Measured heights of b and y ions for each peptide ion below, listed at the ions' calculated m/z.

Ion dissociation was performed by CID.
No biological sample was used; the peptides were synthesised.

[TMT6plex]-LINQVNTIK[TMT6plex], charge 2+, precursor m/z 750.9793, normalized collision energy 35
peak 343.254 / 78 b1
peak 376.276 / 100 y1
peak 456.338 / 64 b2
peak 489.360 / 36 y2
peak 570.381 / 42 b3
peak 590.407 / 34 y3
peak 698.440 / 74 b4
peak 704.450 / 94 y4
peak 797.508 / 63 b5
peak 803.519 / 58 y5
peak 911.551 / 34 b6
peak 931.577 / 29 y6
peak 1012.599 / 38 b7
peak 1045.620 / 100 y7
peak 1125.683 / 51 b8
peak 1158.704 / 70 y8

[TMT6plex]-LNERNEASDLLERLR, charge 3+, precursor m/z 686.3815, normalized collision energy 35
peak 222.656 / 4 y3 2+
peak 288.203 / 4 y2
peak 343.254 / 4 b1
peak 343.719 / 2 y5 2+
peak 371.724 / 5 b4 2+
peak 400.261 / 33 y6 2+
peak 428.746 / 7 b5 2+
peak 444.304 / 7 y3
peak 457.297 / 4 b2
peak 457.775 / 2 y7 2+
peak 493.267 / 11 b6 2+
peak 528.785 / 5 b7 2+
peak 536.809 / 12 y9 2+
peak 572.301 / 4 b8 2+
peak 573.347 / 4 y4
peak 586.340 / 18 b3
peak 601.330 / 2 y10 2+
peak 629.815 / 100 b9 2+
peak 658.352 / 7 y11 2+
peak 736.402 / 12 y12 2+
peak 742.441 / 7 b4
peak 799.515 / 26 y6
peak 800.924 / 11 y13 2+
peak 807.420 / 25 b12 2+
peak 856.484 / 4 b5
peak 857.945 / 5 y14 2+
peak 885.471 / 9 b13 2+
peak 914.542 / 4 y7
peak 942.013 / 21 b14 2+
peak 985.526 / 5 b6
peak 1072.611 / 4 y9
peak 1258.623 / 11 b9

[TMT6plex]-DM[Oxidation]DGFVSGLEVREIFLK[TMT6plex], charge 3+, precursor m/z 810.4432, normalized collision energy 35
peak 376.276 / 29 y1
peak 489.360 / 14 y2
peak 567.366 / 57 y7 2+
peak 607.260 / 29 b3
peak 636.428 / 29 y3
peak 749.512 / 14 y4
peak 878.555 / 14 y5
peak 912.035 / 100 y14 2+
peak 1043.066 / 14 y16 2+

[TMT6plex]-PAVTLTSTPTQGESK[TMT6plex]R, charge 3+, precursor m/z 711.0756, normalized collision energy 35
peak 266.692 / 2 y2 2+
peak 310.208 / 14 y3 2+
peak 327.223 / 4 b1
peak 398.260 / 40 b2
peak 403.240 / 4 y5 2+
peak 467.269 / 5 y6 2+
peak 497.328 / 44 b3
peak 517.793 / 5 y7 2+
peak 532.377 / 5 y2
peak 566.320 / 54 y8 2+
peak 598.376 / 44 b4
peak 616.843 / 18 y9 2+
peak 619.409 / 18 y3
peak 660.359 / 28 y10 2+
peak 748.451 / 4 y4
peak 767.425 / 31 y12 2+
peak 805.473 / 14 y5
peak 812.508 / 24 b6
peak 817.949 / 100 y13 2+
peak 867.483 / 46 y14 2+
peak 899.540 / 11 b7
peak 903.002 / 19 y15 2+
peak 933.531 / 8 y6
peak 979.054 / 45 b15 2+
peak 1000.588 / 14 b8
peak 1034.579 / 5 y7
peak 1097.640 / 2 b9
peak 1131.632 / 44 y8
peak 1198.688 / 1 b10
peak 1232.680 / 7 y9
peak 1319.712 / 9 y10
peak 1420.759 / 7 y11
peak 1512.811 / 5 b13
peak 1533.843 / 2 y12
peak 1634.891 / 2 y13